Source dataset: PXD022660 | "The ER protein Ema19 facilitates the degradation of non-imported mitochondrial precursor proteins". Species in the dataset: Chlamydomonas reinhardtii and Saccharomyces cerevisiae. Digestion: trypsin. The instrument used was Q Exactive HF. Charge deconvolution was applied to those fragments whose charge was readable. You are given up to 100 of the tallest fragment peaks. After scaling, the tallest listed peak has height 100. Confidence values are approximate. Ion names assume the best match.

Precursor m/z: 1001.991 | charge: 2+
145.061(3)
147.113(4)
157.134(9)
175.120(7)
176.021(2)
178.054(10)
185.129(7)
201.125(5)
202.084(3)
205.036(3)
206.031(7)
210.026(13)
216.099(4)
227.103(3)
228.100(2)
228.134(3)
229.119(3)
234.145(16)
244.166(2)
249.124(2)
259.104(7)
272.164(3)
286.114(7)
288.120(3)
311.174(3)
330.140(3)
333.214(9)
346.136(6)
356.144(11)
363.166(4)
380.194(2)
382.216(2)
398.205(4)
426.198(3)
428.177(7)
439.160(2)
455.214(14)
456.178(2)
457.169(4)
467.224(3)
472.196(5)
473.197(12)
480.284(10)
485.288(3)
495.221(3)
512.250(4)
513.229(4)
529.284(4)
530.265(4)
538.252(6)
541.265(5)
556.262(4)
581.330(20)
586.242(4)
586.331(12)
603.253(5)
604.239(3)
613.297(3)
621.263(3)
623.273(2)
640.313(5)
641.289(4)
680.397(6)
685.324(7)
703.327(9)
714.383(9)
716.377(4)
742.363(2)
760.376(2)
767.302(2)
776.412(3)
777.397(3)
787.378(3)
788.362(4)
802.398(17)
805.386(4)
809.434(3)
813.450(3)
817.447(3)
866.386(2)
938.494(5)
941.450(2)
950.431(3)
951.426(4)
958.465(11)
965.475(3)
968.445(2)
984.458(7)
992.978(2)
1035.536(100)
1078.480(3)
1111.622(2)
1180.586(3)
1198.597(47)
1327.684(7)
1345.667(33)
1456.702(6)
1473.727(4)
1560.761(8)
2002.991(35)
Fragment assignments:
- 145.061: internal SG
- 147.113: y(1)+
- 157.134: a(2)+
- 185.129: b(2)+
- 201.125: internal LS
- 202.084: internal NS
- 216.099: internal SQ
- 227.103: internal PE
- 229.119: internal EV
- 234.145: y(2)+
- 244.166: a(3)+
- 249.124: internal TF
- 259.104: internal SGN
- 272.164: b(3)+
- 311.174: b(4)-H2O+
- 330.140: internal NSQ
- 333.214: y(3)+
- 346.136: internal SGNS
- 356.144: internal PEE
- 363.166: internal SQF
- 426.198: b(5)-NH3+
- 455.214: internal PEEV
- 480.284: y(4)+
- 512.250: b(6)-H2O+
- 513.229: b(6)-NH3+
- 556.262: internal PEEVT
- 581.330: y(5)+
- 640.313: b(7)-H2O+
- 641.289: b(7)-NH3+
- 680.397: y(6)+
- 703.327: internal PEEVTF
- 787.378: b(8)-H2O+
- 788.362: b(8)-NH3+
- 805.386: b(8)+
- 809.434: y(7)+
- 938.494: y(8)+
- 950.431: b(9)-H2O+
- 951.426: b(9)-NH3+
- 968.445: b(9)+
- 992.978: prec-H2O++
- 1035.536: y(9)+
- 1180.586: y(10)-H2O+
- 1198.597: y(10)+
- 1345.667: y(11)+
- 1456.702: y(12)-NH3+
- 1473.727: y(12)+
- 1560.761: y(13)+
Assignment: ALSGNSQFYPEEVTFVSK (prob. 99%)
Modified residues: none
Theoretical neutral mass: 2001.9684 Da
Source protein: Phospholipid-transporting ATPase DNF1 (DNF1, P32660)
Residues: 732-749
Organism: Saccharomyces cerevisiae